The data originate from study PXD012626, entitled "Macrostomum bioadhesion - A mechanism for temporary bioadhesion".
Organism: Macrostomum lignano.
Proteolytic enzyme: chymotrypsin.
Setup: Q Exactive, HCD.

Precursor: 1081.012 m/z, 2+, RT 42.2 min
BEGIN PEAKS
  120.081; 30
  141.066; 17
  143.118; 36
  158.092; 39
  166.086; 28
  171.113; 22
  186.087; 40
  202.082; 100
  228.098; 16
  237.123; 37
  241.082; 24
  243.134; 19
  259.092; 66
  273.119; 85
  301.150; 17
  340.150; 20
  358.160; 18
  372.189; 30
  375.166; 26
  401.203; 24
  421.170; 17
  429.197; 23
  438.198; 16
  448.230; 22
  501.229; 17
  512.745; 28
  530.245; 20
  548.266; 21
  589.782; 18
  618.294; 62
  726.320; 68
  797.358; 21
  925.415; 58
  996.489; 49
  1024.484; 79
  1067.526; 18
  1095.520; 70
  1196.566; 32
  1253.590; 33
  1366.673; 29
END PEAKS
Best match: RYQYDAQVATGIEEVSNAF
Posterior probability: 99%
Elemental formula: C95H141N25O33
Cleavages seen: 12 of 18
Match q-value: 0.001
Neutral mass: 2160.009 Da
Fragment annotation: imm(F) at 120.081; int(VA-28) at 143.118; int(NA-28) at 158.092; y1 at 166.086; int(VA) at 171.113; int(NA) at 186.087; int(SN) at 202.082; y2 at 237.123; int(EE-18) at 241.082; int(IE) at 243.134; int(EE) at 259.092; int(SNA) at 273.119; int(VSN) at 301.150; int(EEV-18) at 340.150; int(EEV) at 358.160; int(VSNA) at 372.189; int(TGIE) at 401.203; y4-17 at 421.170; int(GIEE) at 429.197; y4 at 438.198; b3 at 448.230; b9^2+ at 548.266; b10-18^2+ at 589.782; b11-18^2+ at 618.294; b5 at 726.320; b6 at 797.358; b7 at 925.415; a8 at 996.489; b8 at 1024.484; a9 at 1067.526; b9 at 1095.520; b10 at 1196.566; b11 at 1253.590; b12 at 1366.673